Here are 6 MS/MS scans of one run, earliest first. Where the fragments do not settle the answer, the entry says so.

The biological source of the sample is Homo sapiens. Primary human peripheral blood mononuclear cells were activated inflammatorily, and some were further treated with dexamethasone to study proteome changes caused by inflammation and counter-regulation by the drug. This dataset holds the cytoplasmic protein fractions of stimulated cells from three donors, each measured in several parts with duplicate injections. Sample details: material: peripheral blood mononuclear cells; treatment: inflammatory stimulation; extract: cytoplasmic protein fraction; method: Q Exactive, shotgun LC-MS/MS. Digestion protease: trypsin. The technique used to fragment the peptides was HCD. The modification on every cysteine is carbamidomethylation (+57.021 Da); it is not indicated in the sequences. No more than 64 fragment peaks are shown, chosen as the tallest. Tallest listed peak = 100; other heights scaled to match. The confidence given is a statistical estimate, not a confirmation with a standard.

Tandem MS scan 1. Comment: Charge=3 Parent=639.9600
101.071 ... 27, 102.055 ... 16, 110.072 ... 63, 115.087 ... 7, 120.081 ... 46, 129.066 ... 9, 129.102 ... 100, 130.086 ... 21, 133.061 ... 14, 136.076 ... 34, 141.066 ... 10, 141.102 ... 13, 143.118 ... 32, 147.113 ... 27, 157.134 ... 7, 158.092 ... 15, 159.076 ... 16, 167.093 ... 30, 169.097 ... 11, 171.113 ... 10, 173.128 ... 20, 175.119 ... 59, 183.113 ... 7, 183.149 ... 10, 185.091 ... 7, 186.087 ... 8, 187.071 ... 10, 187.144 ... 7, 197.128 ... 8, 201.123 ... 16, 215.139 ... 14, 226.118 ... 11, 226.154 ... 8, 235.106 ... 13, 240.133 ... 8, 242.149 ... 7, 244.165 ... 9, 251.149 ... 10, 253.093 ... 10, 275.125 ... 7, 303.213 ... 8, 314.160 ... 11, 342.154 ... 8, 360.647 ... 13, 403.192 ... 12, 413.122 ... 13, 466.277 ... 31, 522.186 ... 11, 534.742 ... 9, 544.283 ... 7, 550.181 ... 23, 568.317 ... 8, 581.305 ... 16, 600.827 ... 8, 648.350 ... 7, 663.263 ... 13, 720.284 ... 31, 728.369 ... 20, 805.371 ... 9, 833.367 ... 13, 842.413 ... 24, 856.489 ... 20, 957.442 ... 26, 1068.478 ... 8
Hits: {"DCHHLGIQN[Deamidated]NFDYKR": "probable"}
Share of listed intensity explained: 52% | Backbone bonds with an ion: 12 of 14 | Order not shown by the fragments: D1-H3
Assignments:
175.119	y1
303.213	y2
466.277	y3
581.305	y4
728.369	y5
842.413	y6
957.442	y7
413.122	b3
550.181	b4
663.263	b5
720.284	b6
360.647	b6(2+)
833.367	b7
158.092	y1-NH3
1068.478	y8-NH3
534.742	y8-NH3(2+)
522.186	a4
805.371	a7
143.118	int LG-CO
171.113	int LG
242.149	int IQ
251.149	int HL
275.125	int HH
101.071	imm(Q)
110.072	imm(H)
120.081	imm(F)
136.076	imm(Y)

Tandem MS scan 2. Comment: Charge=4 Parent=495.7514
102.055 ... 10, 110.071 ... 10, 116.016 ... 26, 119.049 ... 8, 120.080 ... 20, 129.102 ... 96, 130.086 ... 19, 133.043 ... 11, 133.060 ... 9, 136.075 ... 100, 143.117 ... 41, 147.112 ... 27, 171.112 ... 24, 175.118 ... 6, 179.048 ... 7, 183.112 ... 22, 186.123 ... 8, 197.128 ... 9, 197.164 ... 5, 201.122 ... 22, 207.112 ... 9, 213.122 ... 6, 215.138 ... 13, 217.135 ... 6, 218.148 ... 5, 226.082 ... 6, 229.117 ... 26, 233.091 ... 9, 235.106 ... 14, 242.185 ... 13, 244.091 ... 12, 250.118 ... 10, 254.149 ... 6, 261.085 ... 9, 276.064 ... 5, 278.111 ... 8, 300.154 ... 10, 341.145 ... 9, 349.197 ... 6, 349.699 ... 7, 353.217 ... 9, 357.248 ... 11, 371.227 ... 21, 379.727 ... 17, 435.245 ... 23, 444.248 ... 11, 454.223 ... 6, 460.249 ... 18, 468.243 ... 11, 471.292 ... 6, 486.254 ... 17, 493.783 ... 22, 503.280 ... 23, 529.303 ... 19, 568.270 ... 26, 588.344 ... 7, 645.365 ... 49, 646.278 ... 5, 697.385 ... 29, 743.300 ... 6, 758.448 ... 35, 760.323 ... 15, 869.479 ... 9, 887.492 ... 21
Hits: {"KLEN[Deamidated]CNYAVELGKNQAK": "probable"}
Share of listed intensity explained: 71% | Backbone bonds with an ion: 14 of 16 | Order not shown by the fragments: K1-L2, N14-Q15
Assignments:
147.112	y1
218.148	y2
460.249	y4
588.344	y5
645.365	y6
758.448	y7
379.727	y7(2+)
887.492	y8
444.248	y8(2+)
493.783	y9(2+)
529.303	y10(2+)
242.185	b2
371.227	b3
486.254	b4
646.278	b5
760.323	b6
129.102	y1-H2O
130.086	y1-NH3
201.122	y2-NH3
869.479	y8-H2O
435.245	y8-H2O(2+)
353.217	b3-H2O
468.243	b4-H2O
743.300	b6-NH3
143.117	int AV-CO
171.112	int AV
186.123	int GK
207.112	int YA-CO
229.117	int VE
235.106	int YA
250.118	int NY-CO
276.064	int N[Deamidated]C
278.111	int NY
300.154	int AVE
102.055	imm(E)
133.043	imm(C(cam))
136.075	imm(Y)

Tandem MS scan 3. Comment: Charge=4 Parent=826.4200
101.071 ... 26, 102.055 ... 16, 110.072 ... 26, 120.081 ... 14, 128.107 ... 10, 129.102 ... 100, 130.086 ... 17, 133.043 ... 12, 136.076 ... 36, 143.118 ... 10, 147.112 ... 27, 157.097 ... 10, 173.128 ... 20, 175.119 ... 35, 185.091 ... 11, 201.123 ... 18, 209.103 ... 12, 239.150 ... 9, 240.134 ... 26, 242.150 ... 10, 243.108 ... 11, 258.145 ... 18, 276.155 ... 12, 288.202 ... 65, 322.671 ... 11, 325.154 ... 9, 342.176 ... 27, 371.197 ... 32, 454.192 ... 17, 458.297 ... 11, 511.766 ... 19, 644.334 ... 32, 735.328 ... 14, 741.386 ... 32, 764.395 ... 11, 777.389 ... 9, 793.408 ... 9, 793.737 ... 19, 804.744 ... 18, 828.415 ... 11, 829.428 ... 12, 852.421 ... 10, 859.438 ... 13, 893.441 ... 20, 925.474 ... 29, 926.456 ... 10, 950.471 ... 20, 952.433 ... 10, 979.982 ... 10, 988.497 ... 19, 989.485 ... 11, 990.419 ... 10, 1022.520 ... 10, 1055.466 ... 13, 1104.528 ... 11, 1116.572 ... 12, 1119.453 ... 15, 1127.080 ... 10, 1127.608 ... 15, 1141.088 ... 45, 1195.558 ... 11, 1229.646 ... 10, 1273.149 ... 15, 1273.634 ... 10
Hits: {"[Gln->pyro-Glu]-QGRPTLQEGPGLQQKPRPEAEPPSPPSGDLR": "probable"}
Share of listed intensity explained: 41% | Backbone bonds with an ion: 11 of 30 | Order not shown by the fragments: Q1-Q7, P10-G11, L12-E21, P26-D29
Assignments:
175.119	y1
288.202	y2
644.334	y6
322.671	y6(2+)
741.386	y7
371.197	y7(2+)
828.415	y8
925.474	y9
1022.520	y10
511.766	y10(2+)
764.395	b7
893.441	b8
950.471	b9
1104.528	b11
1141.088	b21(2+)
793.408	b22(3+)
1273.149	b24-NH3(2+)
454.192	int PPSGD
101.071	imm(Q)
102.055	imm(E)
793.737	b22(3+)+i

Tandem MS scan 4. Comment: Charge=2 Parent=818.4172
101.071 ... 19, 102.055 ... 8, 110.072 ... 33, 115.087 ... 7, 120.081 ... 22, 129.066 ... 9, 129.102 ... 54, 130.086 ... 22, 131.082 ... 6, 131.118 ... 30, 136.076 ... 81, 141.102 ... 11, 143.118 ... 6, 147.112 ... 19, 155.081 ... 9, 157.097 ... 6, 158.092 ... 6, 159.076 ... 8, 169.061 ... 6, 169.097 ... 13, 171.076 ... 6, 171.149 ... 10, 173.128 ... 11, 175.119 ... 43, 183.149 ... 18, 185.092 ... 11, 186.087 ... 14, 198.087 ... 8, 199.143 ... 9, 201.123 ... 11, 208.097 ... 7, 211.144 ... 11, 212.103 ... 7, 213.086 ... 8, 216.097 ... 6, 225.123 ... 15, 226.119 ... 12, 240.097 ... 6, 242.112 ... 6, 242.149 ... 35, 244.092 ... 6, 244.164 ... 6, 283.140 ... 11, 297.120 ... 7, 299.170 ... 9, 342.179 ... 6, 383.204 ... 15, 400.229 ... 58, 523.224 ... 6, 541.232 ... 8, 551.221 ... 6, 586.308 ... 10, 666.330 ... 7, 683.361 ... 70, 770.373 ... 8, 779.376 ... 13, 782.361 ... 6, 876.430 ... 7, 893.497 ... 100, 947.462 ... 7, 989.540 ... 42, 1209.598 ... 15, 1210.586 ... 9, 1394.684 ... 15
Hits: {"LQGQGGSDPLPWPQR": "secure"}
Share of listed intensity explained: 39% | Backbone bonds with an ion: 8 of 14 | Order not shown by the fragments: L1-Q2, G5-D8, P9-L10, P13-Q14
Assignments:
175.119	y1
400.229	y3
586.308	y4
683.361	y5
893.497	y7
1209.598	y11
1394.684	y13
242.149	b2
299.170	b3
158.092	y1-NH3
383.204	y3-NH3
666.330	y5-NH3
225.123	b2-NH3
101.071	imm(Q)

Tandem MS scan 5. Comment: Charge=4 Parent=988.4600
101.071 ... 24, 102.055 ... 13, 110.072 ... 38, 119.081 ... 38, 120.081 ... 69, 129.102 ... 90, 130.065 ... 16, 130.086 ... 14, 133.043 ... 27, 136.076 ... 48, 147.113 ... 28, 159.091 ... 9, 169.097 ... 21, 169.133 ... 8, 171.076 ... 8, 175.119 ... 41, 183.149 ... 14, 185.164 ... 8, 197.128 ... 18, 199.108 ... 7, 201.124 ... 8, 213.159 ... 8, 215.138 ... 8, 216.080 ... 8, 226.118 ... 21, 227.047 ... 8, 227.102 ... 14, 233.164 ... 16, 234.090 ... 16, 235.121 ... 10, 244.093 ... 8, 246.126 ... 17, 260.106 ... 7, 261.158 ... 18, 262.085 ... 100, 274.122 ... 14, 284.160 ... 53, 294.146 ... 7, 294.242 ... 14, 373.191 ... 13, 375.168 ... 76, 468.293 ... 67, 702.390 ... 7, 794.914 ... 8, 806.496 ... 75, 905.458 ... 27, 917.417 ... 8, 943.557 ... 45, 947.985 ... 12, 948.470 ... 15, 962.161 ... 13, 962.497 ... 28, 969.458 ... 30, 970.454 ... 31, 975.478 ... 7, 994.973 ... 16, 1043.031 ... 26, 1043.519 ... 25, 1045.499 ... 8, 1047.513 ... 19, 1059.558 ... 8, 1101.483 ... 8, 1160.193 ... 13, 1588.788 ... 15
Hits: {"TCLVCMASFCQEHLQPHFDSPAFQDHPLQPPVR with an M+1 precursor": "probable"}
Share of listed intensity explained: 43% | Backbone bonds with an ion: 8 of 32 | Order not shown by the fragments: T1-C2, V4-Q15, P16-D19, S20-D25, P27-Q29, P30-V32
Assignments:
175.119	y1
468.293	y4
806.496	y7
943.557	y8
794.914	y14(2+)
1043.031	y18(2+)
262.085	b2
375.168	b3
234.090	a2
373.191	int CLV
101.071	imm(Q)
102.055	imm(E)
110.072	imm(H)
120.081	imm(F)
133.043	imm(C(cam))

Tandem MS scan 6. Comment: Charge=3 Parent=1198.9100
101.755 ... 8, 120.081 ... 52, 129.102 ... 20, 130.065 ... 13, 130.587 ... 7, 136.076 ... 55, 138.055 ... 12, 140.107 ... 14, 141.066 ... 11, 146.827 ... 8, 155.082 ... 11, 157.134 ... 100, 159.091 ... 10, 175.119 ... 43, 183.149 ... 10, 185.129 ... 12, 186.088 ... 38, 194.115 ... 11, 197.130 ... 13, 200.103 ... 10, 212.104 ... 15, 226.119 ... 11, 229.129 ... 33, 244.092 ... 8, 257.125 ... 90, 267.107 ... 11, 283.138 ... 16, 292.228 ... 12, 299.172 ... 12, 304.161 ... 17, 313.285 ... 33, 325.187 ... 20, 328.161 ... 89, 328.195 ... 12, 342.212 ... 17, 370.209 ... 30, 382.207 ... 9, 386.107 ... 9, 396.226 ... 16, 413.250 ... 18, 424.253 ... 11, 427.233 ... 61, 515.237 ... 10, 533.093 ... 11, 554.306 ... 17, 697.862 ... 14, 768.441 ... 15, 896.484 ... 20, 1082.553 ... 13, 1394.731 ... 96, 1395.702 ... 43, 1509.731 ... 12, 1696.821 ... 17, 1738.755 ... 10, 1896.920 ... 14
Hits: {"IAGGAAVSDSSSTSMNVYSLSVDPNTWQTLLHER with an M+1 precursor": "favoured", "IAGGAAVSDSSSTSMN[Deamidated]VYSLSVDPNTWQTLLHER": "outside chance", "IAGGAAVSDSSSTSMNVYSLSVDPN[Deamidated]TWQTLLHER": "outside chance"}
Assignments under the best match:
175.119	y1
304.161	y2
554.306	y4
768.441	y6
1394.731	y11
697.862	y11(2+)
1509.731	y12
185.129	b2
299.172	b4
370.209	b5
157.134	a2
342.212	a5
186.088	int AGG
200.103	int GAA
257.125	int AGGA
136.076	imm(Y)
159.091	imm(W)